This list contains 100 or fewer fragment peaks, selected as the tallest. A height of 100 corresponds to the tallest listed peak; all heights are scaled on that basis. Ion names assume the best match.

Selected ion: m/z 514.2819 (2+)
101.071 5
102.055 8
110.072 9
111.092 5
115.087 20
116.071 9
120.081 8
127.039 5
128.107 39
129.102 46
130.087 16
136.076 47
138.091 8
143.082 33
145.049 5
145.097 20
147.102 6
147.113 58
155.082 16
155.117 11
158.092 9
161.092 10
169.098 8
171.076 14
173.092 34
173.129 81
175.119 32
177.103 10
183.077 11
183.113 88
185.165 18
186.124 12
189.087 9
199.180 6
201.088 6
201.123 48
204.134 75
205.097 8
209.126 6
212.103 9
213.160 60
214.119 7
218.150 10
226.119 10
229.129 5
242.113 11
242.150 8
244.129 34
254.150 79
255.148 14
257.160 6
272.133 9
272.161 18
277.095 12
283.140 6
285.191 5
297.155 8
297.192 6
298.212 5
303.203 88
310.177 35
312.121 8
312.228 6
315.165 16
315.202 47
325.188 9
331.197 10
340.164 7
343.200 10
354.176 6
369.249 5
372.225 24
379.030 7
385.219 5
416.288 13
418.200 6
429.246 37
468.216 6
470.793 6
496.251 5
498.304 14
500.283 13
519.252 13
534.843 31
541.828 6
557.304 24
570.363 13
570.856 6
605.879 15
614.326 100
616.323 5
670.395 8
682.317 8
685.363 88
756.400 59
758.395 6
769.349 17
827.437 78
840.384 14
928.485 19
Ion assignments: {"y1 +K": 147.113, "y2 +A": 218.150, "y3 +P": 315.202, "y4 +G": 372.225, "y5 +G": 429.246, "y6 +A": 500.283, "y7 +G": 557.304, "y8 +G": 614.326, "y9 +A": 685.363, "y10 +A": 756.400, "y11 +A": 827.437, "y12 +T": 928.485, "b2 +VT": 201.123, "b3 +A": 272.161, "b4 +A": 343.200, "y1-H2O": 129.102, "y1-NH3": 130.087, "y3-H2O": 297.192, "b2-H2O": 183.113, "b3-H2O": 254.150, "b4-H2O": 325.188, "a2": 173.129, "AA-CO internal": 115.087, "AA internal": 143.082, "TA-CO internal": 145.097, "GP internal": 155.082, "PA internal": 169.098, "TA internal": 173.092, "GGP internal": 212.103, "AAA internal": 214.119, "GPA internal": 226.119, "TAA internal": 244.129, "AGGP internal": 283.140, "TAAA internal": 315.165}
Putative peptide: VTAAAGGAGGPAK (confidence 99%)
Mods: none | Elemental formula: C43H74N14O15 | Precursor error: +3.3 ppm | Intensity explained: 56% | Cleavages seen: 12 of 12 | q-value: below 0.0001 | Protein: Cyclic nucleotide-binding domain-containing protein (CHLRE_08g367950v5, A0A2K3DH11) | Observed mass: 1026.549 Da | Order taken from the database: none

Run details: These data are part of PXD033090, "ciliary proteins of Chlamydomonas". Sample origin: Chlamydomonas reinhardtii. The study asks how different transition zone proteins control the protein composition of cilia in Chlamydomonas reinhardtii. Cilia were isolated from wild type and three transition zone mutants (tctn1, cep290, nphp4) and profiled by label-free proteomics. Sample details: strain: 21gr (CC-1690, mt+); genotype: wild type; material: cilia. The protein sample was treated with trypsin for digestion. How were the spectra acquired? On Q Exactive HF, using HCD.